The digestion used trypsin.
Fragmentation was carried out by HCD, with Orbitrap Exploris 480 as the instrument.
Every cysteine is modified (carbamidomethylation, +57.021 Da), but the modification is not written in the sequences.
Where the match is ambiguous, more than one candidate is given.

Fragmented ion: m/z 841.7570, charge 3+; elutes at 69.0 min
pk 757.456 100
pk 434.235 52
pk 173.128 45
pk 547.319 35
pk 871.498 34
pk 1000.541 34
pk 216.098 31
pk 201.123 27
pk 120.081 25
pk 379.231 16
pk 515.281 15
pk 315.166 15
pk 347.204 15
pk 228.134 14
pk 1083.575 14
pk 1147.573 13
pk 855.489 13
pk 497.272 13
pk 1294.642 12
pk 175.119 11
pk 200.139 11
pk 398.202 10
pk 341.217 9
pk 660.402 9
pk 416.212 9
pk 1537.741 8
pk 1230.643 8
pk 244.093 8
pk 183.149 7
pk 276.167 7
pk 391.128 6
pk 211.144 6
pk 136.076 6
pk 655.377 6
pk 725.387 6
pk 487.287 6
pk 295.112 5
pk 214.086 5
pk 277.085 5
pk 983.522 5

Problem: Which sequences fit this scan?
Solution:
- SISQVLNLMDQFM(ox)ENPLLSATR, firm

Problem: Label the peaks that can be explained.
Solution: y1 = 175.119, y2 = 276.167, y3 = 347.204, y4 = 434.235, y5 = 547.319, y6 = 660.402, y7 = 757.456, y7 2+ = 379.231, y8 = 871.498, y9 = 1000.541, y10 = 1147.573, y11 = 1294.642, y13 = 1537.741, b2 = 201.123, b4 = 416.212, b5 = 515.281, b8 = 855.489, y9-NH3 = 983.522, y10-CH4SO = 1083.575, y11-CH4SO = 1230.643, b4-H2O = 398.202, b5-H2O = 497.272, b7-NH3 = 725.387, a2 = 173.128, a5 = 487.287, internal PL-CO = 183.149, internal QV-CO = 200.139, internal PL = 211.144, internal SQ = 216.098, internal QV = 228.134, internal DQ = 244.093, internal M(ox)E = 277.085, internal FM(ox) = 295.112, internal SQV = 315.166, internal QVL = 341.217, internal M(ox)EN = 391.128, F immonium = 120.081

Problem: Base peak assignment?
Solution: What appears at m/z 757.456 is y7, namely the last 7 residues (PLLSATR), charge 1+.